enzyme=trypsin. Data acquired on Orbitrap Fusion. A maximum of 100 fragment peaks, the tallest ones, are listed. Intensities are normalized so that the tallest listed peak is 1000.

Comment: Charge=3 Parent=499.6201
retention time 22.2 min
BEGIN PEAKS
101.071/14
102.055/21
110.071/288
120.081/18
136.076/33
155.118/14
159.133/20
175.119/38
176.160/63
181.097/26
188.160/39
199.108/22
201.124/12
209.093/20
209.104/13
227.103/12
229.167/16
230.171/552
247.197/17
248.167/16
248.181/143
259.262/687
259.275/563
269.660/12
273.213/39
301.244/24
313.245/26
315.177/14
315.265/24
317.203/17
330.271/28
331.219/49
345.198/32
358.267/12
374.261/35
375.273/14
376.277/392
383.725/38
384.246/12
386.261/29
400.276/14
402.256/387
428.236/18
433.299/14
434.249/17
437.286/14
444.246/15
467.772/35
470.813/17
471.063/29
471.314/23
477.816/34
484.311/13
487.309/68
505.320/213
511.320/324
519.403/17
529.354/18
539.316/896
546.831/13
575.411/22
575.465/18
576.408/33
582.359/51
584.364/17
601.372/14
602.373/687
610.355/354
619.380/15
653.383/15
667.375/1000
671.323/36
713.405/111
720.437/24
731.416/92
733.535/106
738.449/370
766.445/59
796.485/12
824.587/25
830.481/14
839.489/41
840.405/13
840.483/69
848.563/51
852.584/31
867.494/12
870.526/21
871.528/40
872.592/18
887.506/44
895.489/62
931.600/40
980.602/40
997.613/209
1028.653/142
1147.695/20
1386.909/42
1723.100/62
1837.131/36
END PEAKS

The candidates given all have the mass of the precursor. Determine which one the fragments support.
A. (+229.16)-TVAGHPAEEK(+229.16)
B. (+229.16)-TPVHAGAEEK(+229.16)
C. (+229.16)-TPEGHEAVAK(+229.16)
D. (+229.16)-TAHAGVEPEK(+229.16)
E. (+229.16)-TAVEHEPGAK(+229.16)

Candidate D: (+229.16)-TAHAGVEPEK(+229.16). Matched b and y ion counts: 3 for A, 3 for B, 2 for C, 14 for D and 5 for E.

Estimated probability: 0.99
Matched peaks: 376.277 is y1; 505.320 is y2; 602.373 is y3; 731.416 is y4; 830.481 is y5; 887.506 is y6; 331.219 is b1; 402.256 is b2; 539.316 is b3; 610.355 is b4; 667.375 is b5; 766.445 is b6; 383.725 is b6²⁺; 895.489 is b7; 358.267 is y1-H2O; 487.309 is y2-H2O; 584.364 is y3-H2O; 713.405 is y4-H2O; 384.246 is b2-H2O; 374.261 is a2; 511.320 is a3; 582.359 is a4; 738.449 is a6; 867.494 is a7; 199.108 is EP-CO internal; 209.093 is EP-H2O internal; 209.104 is AH internal; 227.103 is EP internal; 102.055 is Imm-E; 110.071 is Imm-H; 230.171 is tag ion